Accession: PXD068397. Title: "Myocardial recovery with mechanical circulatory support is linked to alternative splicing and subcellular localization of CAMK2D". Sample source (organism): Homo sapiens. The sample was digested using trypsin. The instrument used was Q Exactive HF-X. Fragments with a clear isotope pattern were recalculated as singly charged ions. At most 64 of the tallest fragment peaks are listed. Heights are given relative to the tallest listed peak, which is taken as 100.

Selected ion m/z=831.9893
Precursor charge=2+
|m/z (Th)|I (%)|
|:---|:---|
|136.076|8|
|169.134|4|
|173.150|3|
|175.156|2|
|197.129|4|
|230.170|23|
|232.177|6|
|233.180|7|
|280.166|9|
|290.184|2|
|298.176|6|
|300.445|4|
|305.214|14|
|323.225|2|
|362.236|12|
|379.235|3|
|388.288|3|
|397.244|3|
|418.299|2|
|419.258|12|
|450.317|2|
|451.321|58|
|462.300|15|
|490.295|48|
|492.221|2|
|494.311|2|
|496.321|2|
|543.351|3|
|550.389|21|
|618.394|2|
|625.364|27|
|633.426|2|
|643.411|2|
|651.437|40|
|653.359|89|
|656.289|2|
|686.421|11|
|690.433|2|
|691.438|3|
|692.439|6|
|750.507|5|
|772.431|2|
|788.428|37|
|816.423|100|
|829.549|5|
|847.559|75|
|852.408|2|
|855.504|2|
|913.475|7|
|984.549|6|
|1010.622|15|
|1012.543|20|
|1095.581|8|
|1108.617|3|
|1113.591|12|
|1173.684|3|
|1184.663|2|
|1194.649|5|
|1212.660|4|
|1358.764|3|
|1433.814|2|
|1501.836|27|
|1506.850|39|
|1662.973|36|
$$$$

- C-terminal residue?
  Lysine (K).

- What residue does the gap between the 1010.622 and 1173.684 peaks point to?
  They sit 163.062 apart, and that matches tyrosine (Y) (residue mass 163.063).

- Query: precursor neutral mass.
  That works out to 1661.964 Da: (m/z − 1.00728) × 2.

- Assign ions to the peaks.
  451.321 = y1 +K[TMTpro] | 550.389 = y2 +V | 651.437 = y3 +T | 750.507 = y4 +V | 847.559 = y5 +P | 1010.622 = y6 +Y | 1173.684 = y7 +Y | 362.236 = b1 +[TMTpro]-G | 419.258 = b2 +G | 490.295 = b3 +A | 653.359 = b4 +Y | 816.423 = b5 +Y | 913.475 = b6 +P | 1012.543 = b7 +V | 1113.591 = b8 +T | 1212.660 = b9 +V | 633.426 = y3-H2O | 829.549 = y5-H2O | 1095.581 = b8-H2O | 1194.649 = b9-H2O | 462.300 = a3 | 625.364 = a4 | 788.428 = a5 | 984.549 = a7 | 1184.663 = a9 | 1662.973 = parent | 169.134 = PV-CO internal | 197.129 = PV internal | 280.166 = PVT-H2O internal | 298.176 = PVT internal | 397.244 = PVTV internal | 136.076 = imm. Y | 305.214 = tag ion

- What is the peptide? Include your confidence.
  [TMTpro]-GGAYYPVTVK[TMTpro]
Estimated confidence: 99%

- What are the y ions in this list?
  y1, y2, y3, y4, y5, y6 and y7.

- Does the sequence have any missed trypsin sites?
  Zero.

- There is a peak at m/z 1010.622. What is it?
  m/z 1010.622 is identified as y6, representing the last 6 residues (YPVTVK), charge 1+.

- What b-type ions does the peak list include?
  b1, b2, b3, b4, b5, b6, b7, b8 and b9.